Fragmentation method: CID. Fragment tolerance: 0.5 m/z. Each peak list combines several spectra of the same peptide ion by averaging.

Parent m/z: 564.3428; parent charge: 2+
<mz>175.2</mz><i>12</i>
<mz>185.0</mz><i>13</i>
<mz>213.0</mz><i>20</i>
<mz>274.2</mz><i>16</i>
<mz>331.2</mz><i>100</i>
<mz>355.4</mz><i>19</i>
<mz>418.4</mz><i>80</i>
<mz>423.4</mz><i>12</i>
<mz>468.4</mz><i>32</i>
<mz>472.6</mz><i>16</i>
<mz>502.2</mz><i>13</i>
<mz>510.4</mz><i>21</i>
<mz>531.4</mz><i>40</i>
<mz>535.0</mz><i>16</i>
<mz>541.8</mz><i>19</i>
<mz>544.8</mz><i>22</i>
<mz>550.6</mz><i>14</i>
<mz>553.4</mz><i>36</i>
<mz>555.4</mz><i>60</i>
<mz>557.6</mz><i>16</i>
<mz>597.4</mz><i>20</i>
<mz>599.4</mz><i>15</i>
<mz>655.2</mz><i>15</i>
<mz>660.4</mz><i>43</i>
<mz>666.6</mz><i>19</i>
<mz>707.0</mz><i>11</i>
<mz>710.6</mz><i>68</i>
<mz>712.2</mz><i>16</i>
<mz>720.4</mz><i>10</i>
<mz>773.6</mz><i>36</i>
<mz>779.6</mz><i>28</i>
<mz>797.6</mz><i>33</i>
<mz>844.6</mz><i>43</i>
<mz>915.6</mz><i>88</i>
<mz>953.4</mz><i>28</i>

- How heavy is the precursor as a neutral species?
  (m/z − 1.00728) × 2 = 1126.671 Da.

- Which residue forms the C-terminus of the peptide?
  R, that is, arginine.

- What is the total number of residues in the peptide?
  Number of residues: 11.

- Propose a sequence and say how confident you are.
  {"VLAALELSGVR": "confident"}

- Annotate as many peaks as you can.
  175.2 is y1 | 213.0 is b2 | 274.2 is y2 | 331.2 is y3 | 355.4 is b4 | 418.4 is y4 | 468.4 is b5 | 531.4 is y5 | 555.4 is p-H2O 2+ | 597.4 is b6 | 660.4 is y6 | 710.6 is b7 | 773.6 is y7 | 779.6 is b8-H2O | 797.6 is b8 | 844.6 is y8 | 915.6 is y9 | 953.4 is b10